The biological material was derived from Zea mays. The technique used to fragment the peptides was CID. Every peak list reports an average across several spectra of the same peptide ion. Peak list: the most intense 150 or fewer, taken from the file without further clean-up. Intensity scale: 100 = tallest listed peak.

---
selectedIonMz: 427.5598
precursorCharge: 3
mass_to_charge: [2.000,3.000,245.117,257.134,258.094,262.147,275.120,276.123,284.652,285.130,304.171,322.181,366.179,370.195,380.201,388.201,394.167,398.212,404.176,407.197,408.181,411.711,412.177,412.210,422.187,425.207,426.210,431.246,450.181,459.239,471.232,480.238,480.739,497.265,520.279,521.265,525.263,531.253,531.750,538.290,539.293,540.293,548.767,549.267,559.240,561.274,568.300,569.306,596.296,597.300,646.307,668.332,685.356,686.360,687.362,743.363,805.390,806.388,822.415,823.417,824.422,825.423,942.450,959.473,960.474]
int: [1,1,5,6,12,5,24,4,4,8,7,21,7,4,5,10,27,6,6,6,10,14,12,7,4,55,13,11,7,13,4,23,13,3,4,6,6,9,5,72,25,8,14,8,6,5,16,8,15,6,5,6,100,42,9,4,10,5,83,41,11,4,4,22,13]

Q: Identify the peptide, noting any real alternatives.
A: ALHHHFLYSR
Confidence: 99%

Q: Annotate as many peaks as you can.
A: 685.356 y_5; 822.415 y_6; 538.290 y_4; 425.207 y_3; 686.360 y_5 M+1; 823.417 y_6 M+1; 539.293 y_4 M+1; 275.120 HH internal; 480.238 y_7++; 959.473 y_7; 322.181 b_3; 568.300 a_5; 596.296 b_5; 411.711 y_6++; 548.767 y_8++; 426.210 y_3 M+1; 480.739 y_7++ M+1; 459.239 b_4; 960.474 y_7 M+1; 412.177 HHH internal; 824.422 y_6 M+2; 431.246 a_4; 388.201 LHH internal; 805.390 y_6-NH3; 408.181 y_3-NH3; 687.362 y_5 M+2; 569.306 a_5 M+1; 549.267 y_8++ M+1; 540.293 y_4 M+2; 285.130 HF internal; 412.210 y_6++ M+1; 366.179 y_8+++; 304.171 b_3-H2O; 257.134 HF-CO internal; 398.212 HFL internal; 668.332 y_5-NH3; 559.240 HHHF internal; 521.265 y_4-NH3; 407.197 y_3-H2O; 525.263 LHHH internal; 597.300 b_5 M+1; 561.274 HFLY internal; 262.147 y_2; 806.388 y_6-NH3 M+1; 245.117 y_2-NH3; 520.279 y_4-H2O; 422.187 HHF internal; 825.423 y_6 M+3; 743.363 b_6; 276.123 HH internal M+1; 942.450 y_7-NH3; 471.232 y_7-H2O++